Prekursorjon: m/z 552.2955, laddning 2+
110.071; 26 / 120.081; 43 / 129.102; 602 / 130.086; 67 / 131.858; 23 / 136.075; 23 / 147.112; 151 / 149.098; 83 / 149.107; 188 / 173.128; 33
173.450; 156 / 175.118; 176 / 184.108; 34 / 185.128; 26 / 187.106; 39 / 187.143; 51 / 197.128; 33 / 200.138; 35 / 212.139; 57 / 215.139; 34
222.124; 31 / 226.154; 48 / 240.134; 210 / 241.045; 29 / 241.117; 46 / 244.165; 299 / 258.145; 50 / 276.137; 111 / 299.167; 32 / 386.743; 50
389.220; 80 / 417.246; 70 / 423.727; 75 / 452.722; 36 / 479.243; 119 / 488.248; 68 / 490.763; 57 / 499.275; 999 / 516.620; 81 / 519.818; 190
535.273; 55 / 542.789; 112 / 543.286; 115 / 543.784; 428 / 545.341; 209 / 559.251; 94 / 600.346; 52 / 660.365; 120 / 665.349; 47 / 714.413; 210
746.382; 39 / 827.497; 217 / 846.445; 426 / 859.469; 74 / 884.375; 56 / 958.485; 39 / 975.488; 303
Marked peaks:
- 175.118: y1 +R
- 417.246: y3 +LE
- 545.341: y4 +K
- 660.365: y5 +D
- 846.445: y6 +W
- 423.727: y6 2+
- 975.488: y7 +E
- 488.248: y7 2+
- 258.145: b2 +KE
- 559.251: b4 +WD
- 479.243: y7-H2O 2+
- 240.134: b2-H2O
- 241.117: b2-NH3
- 543.286: parent-H2O 2+
- 543.784: parent-NH3 2+
Best candidate: KEWDKLER
P(correct): 99%
Formula: C49H78N14O15
Theoretical neutral mass: 1102.5771 Da
Share of listed intensity explained: 35%
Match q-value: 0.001
Measured neutral mass: 1102.576 Da
Order not fixed by the main ion series: L6-E7

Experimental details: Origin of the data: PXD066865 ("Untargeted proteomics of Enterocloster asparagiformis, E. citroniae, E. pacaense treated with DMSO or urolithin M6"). Sample details: material: cell lysate; treatment: vehicle (DMSO); time: 4 h. Protein digestion was performed with trypsin. Acquisition instrument: Orbitrap Fusion.